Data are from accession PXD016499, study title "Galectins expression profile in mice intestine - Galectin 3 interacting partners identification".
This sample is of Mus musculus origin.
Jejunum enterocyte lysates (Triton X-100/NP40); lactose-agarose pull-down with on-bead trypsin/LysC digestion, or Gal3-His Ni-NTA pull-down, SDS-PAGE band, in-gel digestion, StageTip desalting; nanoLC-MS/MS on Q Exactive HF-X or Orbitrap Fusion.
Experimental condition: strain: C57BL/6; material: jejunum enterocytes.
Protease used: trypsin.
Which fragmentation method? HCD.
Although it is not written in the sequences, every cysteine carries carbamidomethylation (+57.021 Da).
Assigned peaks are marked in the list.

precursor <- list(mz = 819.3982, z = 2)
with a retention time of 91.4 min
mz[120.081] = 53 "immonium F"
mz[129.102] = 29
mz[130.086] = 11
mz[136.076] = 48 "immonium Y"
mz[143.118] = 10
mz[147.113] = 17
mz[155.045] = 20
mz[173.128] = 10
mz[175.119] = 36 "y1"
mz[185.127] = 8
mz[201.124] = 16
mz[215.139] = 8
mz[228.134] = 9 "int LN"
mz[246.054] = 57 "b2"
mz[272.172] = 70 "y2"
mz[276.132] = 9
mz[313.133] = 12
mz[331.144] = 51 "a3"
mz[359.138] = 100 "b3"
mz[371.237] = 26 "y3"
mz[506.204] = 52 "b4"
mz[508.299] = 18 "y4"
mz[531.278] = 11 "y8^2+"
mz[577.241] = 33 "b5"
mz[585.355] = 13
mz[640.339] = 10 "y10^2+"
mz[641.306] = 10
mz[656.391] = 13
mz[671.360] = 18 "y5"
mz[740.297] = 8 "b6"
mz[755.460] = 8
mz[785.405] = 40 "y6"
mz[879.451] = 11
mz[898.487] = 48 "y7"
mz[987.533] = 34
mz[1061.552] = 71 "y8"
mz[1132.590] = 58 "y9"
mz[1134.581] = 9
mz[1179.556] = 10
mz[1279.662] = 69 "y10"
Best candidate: [Formyl]-CGIFAYLNYHVPR (fairly confident, 90%)
Calculated mass: 1636.7820 Da | Precursor mass error: -0.1 ppm | From protein: Glutamine--fructose-6-phosphate aminotransferase [isomerizing] 1 (Gfpt1, P47856) | Species: Mus musculus | Observed mass: 1636.782 Da | Residues the ladder does not order: C1-G2